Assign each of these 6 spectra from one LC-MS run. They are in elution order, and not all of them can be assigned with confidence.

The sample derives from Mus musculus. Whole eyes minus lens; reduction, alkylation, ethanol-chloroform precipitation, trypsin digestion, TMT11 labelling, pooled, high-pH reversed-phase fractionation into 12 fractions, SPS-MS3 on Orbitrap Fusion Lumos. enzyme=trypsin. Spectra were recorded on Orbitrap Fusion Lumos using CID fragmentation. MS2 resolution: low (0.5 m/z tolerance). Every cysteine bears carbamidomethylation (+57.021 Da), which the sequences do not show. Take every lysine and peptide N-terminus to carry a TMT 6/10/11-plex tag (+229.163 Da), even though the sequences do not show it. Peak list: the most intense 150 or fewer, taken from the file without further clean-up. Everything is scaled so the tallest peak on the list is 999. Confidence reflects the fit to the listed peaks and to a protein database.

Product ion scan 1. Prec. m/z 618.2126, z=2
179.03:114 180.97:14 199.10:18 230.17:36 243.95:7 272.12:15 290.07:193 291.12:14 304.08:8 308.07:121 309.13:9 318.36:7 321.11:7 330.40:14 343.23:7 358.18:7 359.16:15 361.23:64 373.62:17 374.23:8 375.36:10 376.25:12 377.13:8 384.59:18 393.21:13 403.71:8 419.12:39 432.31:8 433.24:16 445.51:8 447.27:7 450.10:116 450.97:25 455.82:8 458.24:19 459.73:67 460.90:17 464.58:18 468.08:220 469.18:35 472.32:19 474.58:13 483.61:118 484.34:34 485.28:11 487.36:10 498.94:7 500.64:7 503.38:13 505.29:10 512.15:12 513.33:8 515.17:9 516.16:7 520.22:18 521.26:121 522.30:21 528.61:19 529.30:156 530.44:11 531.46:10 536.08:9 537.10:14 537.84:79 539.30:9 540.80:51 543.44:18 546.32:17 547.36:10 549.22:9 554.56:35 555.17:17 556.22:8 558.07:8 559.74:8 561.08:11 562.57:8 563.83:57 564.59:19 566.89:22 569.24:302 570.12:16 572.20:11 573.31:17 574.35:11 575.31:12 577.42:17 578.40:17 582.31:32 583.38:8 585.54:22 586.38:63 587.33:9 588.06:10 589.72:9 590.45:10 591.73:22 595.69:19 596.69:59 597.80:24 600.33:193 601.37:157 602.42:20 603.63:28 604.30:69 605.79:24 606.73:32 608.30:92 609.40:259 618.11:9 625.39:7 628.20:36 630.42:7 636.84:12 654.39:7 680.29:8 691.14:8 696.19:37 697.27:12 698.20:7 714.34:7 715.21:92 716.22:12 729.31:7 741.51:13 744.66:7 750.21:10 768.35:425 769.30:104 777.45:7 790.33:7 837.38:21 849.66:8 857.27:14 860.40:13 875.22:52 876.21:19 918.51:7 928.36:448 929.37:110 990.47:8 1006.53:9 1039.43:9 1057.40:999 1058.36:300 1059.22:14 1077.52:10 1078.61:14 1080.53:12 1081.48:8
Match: MCSCCEC
ID confidence: very strong, 99%
PTMs: only the fixed ones | Theoretical neutral mass: 1234.4112 Da | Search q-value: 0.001 | From protein: Collagen alpha-1(VI) chain (Col6a1, Q04857) | Species: Mus musculus
Fragment assignments:
179.03  y1 +C
308.07  y2 +E
468.08  y3 +C
628.20  y4 +C
715.21  y5 +S
875.22  y6 +C
361.23  b1 +M
521.26  b2 +C
608.30  b3 +S
768.35  b4 +C
928.36  b5 +C
1057.40  b6 +E
290.07  y2-H2O
450.10  y3-H2O
609.40  p-H2O++
450.97  y3-H2O M+1
469.18  y3 M+1
522.30  b2 M+1
716.22  y5 M+1
769.30  b4 M+1
876.21  y6 M+1
929.37  b5 M+1
1058.36  b6 M+1

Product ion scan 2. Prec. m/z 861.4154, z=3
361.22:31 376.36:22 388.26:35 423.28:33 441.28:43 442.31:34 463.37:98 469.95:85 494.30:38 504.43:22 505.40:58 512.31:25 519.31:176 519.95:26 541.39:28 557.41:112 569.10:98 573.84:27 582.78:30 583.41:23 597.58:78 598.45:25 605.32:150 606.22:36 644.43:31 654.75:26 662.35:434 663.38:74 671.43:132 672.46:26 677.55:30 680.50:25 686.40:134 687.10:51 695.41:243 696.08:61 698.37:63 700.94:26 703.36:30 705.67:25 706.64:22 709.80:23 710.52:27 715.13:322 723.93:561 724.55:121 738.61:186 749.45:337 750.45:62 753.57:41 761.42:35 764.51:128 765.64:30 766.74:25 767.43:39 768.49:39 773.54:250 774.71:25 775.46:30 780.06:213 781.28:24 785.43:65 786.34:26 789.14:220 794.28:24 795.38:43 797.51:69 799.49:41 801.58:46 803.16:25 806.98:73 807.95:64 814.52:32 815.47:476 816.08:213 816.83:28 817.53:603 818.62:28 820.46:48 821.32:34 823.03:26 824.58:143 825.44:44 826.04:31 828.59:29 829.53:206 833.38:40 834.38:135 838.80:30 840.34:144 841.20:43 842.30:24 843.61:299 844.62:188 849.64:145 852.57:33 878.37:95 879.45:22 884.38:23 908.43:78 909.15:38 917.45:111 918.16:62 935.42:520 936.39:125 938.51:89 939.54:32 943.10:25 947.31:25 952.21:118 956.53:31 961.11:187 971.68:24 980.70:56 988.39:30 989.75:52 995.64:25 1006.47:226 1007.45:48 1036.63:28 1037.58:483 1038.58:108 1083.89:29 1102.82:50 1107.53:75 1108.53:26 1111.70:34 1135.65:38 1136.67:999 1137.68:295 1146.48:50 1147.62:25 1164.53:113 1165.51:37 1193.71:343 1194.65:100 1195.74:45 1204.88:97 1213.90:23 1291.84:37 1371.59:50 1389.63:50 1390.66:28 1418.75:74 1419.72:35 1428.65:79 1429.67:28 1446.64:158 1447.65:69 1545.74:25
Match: TGP(+15.99)P(+15.99)GPP(+15.99)GVVGPQGTAGESGPM(+15.99)GER
ID confidence: weak, 45%
Lower-ranked matches: TGP(+15.99)P(+15.99)GPP(+15.99)GVVGPQGTAGESGP(+15.99)MGER - very weak, 20%
Positional isomers that this scan does not fully resolve.
Fragment assignments (first sequence):
361.22  y3 +GER
605.32  y5 +PM(+15.99)
662.35  y6 +G
749.45  y7 +S
878.37  y8 +E
935.42  y9 +G
1006.47  y10 +A
1107.53  y11 +T
1164.53  y12 +G
582.78  y12++
1389.63  y14 +PQ
695.41  y14++
1446.64  y15 +G
723.93  y15++
1545.74  y16 +V
773.54  y16++
956.53  y20++
388.26  b2 +TG
671.43  b5 +P(+15.99)P(+15.99)G
768.49  b6 +P
938.51  b8 +P(+15.99)G
469.95  b8++
1037.58  b9 +V
519.31  b9++
1136.67  b10 +V
1193.71  b11 +G
1418.75  b13 +PQ
738.61  b14++ +G
789.14  b15++ +T
824.58  b16++ +A
961.11  b19++ +GES
1204.88  b24++
686.40  y14-H2O++
764.51  y16-H2O++
780.06  b15-H2O++
815.47  b16-H2O++
952.21  b19-H2O++
917.45  y9-H2O or b18++
606.22  y5 M+1
663.38  y6 M+1
672.46  b5 M+1
879.45  y8 M+1
936.39  y9 M+1
939.54  b8 M+1
1007.45  y10 M+1
1038.58  b9 M+1
1108.53  y11 M+1
1137.68  b10 M+1
1165.51  y12 M+1
1194.65  b11 M+1
1390.66  y14 M+1
1419.72  b13 M+1
1447.65  y15 M+1

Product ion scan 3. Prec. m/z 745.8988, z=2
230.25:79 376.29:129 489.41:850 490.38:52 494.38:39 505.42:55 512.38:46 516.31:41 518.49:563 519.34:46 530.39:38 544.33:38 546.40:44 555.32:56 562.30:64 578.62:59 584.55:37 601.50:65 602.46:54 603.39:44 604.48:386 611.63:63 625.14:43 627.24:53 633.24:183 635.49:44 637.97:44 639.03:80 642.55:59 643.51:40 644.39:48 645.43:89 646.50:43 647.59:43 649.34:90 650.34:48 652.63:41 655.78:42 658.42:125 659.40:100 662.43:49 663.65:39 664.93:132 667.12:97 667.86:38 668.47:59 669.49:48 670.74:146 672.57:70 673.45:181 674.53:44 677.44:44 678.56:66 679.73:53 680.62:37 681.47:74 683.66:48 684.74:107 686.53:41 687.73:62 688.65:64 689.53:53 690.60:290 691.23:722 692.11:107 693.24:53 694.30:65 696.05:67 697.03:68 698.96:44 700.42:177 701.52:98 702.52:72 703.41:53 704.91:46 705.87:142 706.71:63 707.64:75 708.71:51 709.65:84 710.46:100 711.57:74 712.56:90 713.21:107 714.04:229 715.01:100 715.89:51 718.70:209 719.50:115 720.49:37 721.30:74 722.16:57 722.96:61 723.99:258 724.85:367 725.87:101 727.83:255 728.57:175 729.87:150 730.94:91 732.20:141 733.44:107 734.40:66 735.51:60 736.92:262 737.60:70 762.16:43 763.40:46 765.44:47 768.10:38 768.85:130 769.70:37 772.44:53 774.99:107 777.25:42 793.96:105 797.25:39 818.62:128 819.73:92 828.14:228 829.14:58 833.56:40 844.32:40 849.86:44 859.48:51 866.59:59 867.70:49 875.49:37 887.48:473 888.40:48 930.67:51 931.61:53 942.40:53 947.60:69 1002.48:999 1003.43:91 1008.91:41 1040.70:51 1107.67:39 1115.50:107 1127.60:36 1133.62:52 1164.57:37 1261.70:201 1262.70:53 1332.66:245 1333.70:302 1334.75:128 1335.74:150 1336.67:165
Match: PGCEVDDLK
ID confidence: very strong, 99%
PTMs: only the fixed ones | Theoretical neutral mass: 1489.7852 Da | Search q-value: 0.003
Fragment assignments:
376.29  y1 +K
489.41  y2 +L
604.48  y3 +D
719.50  y4 +D
818.62  y5 +V
947.60  y6 +E
1107.67  y7 +C
1164.57  y8 +G
544.33  b3 +PGC
673.45  b4 +E
772.44  b5 +V
887.48  b6 +D
1002.48  b7 +D
1115.50  b8 +L
516.31  a3
736.92  p-H2O++
490.38  y2 M+1
674.53  b4 M+1
720.49  y4 M+1
888.40  b6 M+1
1003.43  b7 M+1

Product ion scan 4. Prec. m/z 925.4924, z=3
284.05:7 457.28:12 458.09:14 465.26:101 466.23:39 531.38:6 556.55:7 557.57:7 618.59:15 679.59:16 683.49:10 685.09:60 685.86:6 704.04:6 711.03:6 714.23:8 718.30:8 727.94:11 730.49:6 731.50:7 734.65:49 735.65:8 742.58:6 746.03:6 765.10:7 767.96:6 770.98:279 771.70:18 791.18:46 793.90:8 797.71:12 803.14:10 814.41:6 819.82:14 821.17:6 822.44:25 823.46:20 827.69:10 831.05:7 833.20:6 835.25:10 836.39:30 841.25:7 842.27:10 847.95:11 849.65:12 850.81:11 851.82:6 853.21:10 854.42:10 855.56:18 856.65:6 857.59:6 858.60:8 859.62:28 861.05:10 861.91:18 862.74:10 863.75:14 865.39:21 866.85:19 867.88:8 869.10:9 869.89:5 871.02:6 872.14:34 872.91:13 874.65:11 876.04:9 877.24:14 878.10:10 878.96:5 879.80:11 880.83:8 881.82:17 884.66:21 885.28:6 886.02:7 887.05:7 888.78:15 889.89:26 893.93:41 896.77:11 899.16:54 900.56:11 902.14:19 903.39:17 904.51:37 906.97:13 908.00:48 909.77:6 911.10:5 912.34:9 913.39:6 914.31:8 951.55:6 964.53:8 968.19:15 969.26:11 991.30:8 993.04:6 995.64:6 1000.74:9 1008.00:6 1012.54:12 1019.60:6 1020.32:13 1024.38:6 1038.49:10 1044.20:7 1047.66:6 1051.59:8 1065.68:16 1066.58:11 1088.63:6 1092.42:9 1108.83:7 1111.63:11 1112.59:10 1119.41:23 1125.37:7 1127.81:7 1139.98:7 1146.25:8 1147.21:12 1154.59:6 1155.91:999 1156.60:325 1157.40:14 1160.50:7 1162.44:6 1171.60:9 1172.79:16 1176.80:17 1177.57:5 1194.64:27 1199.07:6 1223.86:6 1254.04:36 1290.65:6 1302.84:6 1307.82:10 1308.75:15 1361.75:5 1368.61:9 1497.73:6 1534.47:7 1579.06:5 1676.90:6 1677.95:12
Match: QVPEGGSQVQEVLEDQKPVSY
ID confidence: very strong, 99%
PTMs: only the fixed ones | Theoretical neutral mass: 2773.4540 Da | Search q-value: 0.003 | From protein: NADH dehydrogenase (Ubiquinone) flavoprotein 3 (Ndufv3, Q91WP8) | Species: Mus musculus
Fragment assignments:
465.26  y4
822.44  y5 +K
1194.64  y8 +EDQ
884.66  b7
685.09  b11++
734.65  b12++ +V
791.18  b13++ +L
1155.91  b17++
770.98  b17+++
1254.04  b19++ +PV
466.23  y4 M+1

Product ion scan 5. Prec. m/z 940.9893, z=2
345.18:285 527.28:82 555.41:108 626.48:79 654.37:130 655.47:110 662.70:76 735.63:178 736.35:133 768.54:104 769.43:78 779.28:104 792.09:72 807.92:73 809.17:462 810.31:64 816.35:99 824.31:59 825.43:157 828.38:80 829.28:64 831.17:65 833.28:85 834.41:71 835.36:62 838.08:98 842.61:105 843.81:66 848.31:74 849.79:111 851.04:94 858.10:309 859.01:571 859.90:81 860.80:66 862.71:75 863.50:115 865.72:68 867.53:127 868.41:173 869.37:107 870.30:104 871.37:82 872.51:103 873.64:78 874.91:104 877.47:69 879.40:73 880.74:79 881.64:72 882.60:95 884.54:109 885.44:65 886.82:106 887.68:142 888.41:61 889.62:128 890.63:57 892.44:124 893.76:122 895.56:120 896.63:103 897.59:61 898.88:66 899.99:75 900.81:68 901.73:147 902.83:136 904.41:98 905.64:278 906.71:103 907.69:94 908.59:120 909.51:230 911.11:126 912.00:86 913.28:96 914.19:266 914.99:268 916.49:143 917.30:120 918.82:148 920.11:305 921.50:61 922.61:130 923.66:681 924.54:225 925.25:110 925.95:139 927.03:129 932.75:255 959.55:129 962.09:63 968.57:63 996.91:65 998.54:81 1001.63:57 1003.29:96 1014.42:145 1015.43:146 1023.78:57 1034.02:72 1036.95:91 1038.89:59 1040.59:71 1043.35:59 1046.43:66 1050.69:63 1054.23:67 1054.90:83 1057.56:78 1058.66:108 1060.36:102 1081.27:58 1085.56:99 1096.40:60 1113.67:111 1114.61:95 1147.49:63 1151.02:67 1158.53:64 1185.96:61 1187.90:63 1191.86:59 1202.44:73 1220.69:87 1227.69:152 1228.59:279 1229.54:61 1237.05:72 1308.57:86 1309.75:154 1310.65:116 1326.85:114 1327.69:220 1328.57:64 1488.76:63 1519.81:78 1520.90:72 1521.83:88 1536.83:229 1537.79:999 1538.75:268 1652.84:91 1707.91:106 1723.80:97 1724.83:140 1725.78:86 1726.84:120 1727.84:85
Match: DPIVNVW(+3.99)YSVNGER
ID confidence: very weak, 35%
Fragment assignments:
824.31  y7
1014.42  y8 +W(+3.99)
1113.67  y9 +V
1227.69  y10 +N
1326.85  y11 +V
1536.83  y13 +PI
345.18  b1 +D
555.41  b3 +PI
654.37  b4 +V
768.54  b5 +N
867.53  b6 +V
1057.56  b7 +W(+3.99)
1220.69  b8 +Y
1519.81  y13-NH3
1040.59  b7-NH3
527.28  a3
626.48  a4
1114.61  y9 M+1

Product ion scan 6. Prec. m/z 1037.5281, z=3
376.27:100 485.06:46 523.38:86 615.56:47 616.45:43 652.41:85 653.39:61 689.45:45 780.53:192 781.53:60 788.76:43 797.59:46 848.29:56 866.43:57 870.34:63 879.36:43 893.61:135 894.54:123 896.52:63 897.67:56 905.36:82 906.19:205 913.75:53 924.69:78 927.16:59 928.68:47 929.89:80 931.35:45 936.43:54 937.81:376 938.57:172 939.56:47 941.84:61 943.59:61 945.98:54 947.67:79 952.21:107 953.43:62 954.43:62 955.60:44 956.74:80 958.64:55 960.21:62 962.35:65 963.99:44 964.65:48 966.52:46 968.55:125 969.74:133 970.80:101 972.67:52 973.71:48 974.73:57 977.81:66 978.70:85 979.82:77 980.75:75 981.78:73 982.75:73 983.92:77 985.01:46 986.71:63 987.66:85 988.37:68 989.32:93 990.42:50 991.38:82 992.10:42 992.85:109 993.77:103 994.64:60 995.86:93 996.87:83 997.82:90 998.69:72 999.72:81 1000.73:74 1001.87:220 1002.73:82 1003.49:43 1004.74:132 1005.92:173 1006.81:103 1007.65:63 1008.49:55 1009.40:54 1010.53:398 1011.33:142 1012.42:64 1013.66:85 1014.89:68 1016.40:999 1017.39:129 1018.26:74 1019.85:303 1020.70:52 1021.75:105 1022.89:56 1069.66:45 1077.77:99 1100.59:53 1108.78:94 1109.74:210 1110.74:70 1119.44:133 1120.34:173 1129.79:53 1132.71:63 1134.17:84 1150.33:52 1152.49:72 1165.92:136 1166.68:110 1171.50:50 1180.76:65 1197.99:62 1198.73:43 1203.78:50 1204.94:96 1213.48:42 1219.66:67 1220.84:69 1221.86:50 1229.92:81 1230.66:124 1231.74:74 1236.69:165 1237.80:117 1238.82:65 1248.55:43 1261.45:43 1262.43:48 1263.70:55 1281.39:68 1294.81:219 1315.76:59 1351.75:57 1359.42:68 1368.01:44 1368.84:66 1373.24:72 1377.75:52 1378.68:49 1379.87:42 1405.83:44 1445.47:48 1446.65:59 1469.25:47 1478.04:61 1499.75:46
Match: RVEGTASSN(+0.98)VFSM(+15.99)FDQSQIQEFK
ID confidence: weak, 45%
Lower-ranked matches: RVEGTASSNVFSM(+15.99)FDQSQIQEFK via the M+1 peak - weak, 45%
The extra dalton could be deamidation or an isotope peak.
From protein: Myosin regulatory light chain 10 (Myl10, Q62082) | Species: Mus musculus
Fragment assignments (first sequence):
376.27  y1 +K
523.38  y2 +F
652.41  y3 +E
780.53  y4 +Q
893.61  y5 +I
1021.75  y6 +Q
1108.78  y7 +S
1236.69  y8 +Q
1351.75  y9 +D
1132.71  b9
937.81  b15++
1001.87  b16++ +Q
1109.74  b18++ +SQ
1294.81  b21++ +IQE
781.53  y4 M+1
1022.89  y6 M+1
1237.80  y8 M+1